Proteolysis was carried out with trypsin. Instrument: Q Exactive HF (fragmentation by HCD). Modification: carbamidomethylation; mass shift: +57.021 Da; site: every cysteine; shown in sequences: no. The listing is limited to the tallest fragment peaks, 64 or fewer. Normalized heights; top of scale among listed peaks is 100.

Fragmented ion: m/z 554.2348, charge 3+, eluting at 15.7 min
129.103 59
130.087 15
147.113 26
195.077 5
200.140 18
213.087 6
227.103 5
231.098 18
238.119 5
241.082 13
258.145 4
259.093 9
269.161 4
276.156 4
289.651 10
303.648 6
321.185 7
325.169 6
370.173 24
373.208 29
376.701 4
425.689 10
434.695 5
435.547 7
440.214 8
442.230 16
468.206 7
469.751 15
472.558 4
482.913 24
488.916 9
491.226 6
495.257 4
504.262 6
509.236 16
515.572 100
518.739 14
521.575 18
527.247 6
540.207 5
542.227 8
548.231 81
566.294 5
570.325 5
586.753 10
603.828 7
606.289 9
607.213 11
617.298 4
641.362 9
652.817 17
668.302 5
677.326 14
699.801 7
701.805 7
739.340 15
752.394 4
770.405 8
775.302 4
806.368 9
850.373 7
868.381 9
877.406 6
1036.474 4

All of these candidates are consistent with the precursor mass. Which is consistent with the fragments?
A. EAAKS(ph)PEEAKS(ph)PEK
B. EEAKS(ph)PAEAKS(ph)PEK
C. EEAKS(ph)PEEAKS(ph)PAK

Option B. Totals of matched b and y ions: 9 for A, 13 for B and 5 for C.

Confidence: 99%
Fragment ions: 147.113 = y_1; 276.156 = y_2; 373.208 = y_3; 540.207 = y_4; 668.302 = y_5; 739.340 = y_6; 370.173 = y_6++; 868.381 = y_7; 434.695 = y_7++; 1036.474 = y_9; 518.739 = y_9++; 701.805 = y_12++; 468.206 = y_12+++; 259.093 = b_2; 129.103 = y_1-H2O; 130.087 = y_1-NH3; 258.145 = y_2-H2O; 442.230 = y_4-H3PO4; 570.325 = y_5-H3PO4; 641.362 = y_6-H3PO4; 321.185 = y_6-H3PO4++; 770.405 = y_7-H3PO4; 850.373 = y_7-H2O; 425.689 = y_7-H2O++; 469.751 = y_9-H3PO4++; 617.298 = y_11-H3PO4++; 652.817 = y_12-H3PO4++; 241.082 = b_2-H2O; 440.214 = b_4-H2O; 527.247 = b_5-H3PO4; 607.213 = b_5-H2O; 775.302 = b_7-H2O; 231.098 = a_2; 521.575 = precursor-H3PO4+++; 548.231 = precursor-H2O+++; 200.140 = internal AK; 227.103 = internal PE